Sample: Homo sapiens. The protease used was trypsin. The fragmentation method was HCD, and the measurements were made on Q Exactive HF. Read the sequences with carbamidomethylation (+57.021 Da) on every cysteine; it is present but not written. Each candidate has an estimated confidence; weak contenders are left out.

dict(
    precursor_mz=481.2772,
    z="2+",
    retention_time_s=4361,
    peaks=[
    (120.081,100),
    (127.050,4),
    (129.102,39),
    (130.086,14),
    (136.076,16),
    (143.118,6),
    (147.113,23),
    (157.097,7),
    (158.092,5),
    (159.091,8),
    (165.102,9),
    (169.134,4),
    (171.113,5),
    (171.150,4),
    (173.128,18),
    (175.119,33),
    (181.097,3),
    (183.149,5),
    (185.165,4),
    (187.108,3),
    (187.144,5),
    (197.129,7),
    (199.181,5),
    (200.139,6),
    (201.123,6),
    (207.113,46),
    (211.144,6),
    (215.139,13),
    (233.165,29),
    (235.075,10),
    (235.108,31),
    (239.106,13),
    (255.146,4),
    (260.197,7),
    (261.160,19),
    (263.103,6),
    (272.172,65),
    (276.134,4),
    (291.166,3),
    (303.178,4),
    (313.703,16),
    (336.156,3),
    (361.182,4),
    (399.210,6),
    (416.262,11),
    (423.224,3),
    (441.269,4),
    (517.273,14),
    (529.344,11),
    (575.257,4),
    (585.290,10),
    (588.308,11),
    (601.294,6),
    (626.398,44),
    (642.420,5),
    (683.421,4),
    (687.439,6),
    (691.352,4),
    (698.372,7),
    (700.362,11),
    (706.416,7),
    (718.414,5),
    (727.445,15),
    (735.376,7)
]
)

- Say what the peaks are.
  120.081,imm. F
207.113,a2
626.398,y5
175.119,y1
235.108,b2
313.703,y5++
727.445,y6
416.262,y3
529.344,y4
158.092,y1-NH3
303.178,y2
336.156,b3

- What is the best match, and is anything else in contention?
  SFTPLIQR - 99%

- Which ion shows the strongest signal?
  The peak at m/z 120.081 is imm. F: the immonium ion of phenylalanine.

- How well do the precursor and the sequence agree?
  Calc. m/z 481.2769, error +0.6 ppm.